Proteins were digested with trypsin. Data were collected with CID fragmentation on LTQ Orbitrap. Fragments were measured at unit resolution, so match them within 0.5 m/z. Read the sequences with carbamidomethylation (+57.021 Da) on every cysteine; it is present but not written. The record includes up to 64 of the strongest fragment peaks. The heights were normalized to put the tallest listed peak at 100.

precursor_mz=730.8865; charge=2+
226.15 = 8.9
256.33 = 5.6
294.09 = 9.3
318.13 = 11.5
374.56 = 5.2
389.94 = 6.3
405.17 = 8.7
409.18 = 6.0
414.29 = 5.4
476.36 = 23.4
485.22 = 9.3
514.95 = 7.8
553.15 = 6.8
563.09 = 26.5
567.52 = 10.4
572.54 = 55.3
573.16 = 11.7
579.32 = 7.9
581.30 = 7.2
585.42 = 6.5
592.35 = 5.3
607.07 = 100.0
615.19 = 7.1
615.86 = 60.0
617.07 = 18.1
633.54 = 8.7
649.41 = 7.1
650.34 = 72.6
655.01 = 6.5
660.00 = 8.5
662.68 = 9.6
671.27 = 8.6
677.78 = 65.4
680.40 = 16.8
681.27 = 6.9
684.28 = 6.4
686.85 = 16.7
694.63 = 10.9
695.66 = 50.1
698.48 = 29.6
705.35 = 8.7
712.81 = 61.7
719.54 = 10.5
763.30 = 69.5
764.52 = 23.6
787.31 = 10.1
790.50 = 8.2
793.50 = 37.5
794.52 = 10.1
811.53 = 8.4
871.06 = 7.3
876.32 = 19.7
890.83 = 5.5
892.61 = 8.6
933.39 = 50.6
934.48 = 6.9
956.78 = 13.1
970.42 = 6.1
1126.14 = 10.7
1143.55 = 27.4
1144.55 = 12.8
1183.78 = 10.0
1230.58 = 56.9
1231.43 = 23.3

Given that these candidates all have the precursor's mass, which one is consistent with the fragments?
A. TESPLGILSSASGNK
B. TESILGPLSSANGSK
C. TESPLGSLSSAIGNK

A, peptide TESPLGILSSASGNK. For the b and y ions, the match counts are 16 for A, 13 for B and 9 for C.

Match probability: 99%
Assigned peaks: 650.34 is y7, 763.30 is y8, 615.86 is y13^2, 1230.58 is y13, 572.54 is y12^2, 933.39 is y10, 793.50 is b8-H2O, 698.48 is b7, 1143.55 is y12 or b12, 563.09 is y6, 476.36 is y5, 1231.43 is y13+i, 876.32 is y9, 680.40 is y14^2 or b7-H2O, 318.13 is y3 or b3, 794.52 is b8-H2O+i, 405.17 is y4, 811.53 is b8, 514.95 is y11-H2O^2, 934.48 is y10+i, 585.42 is b6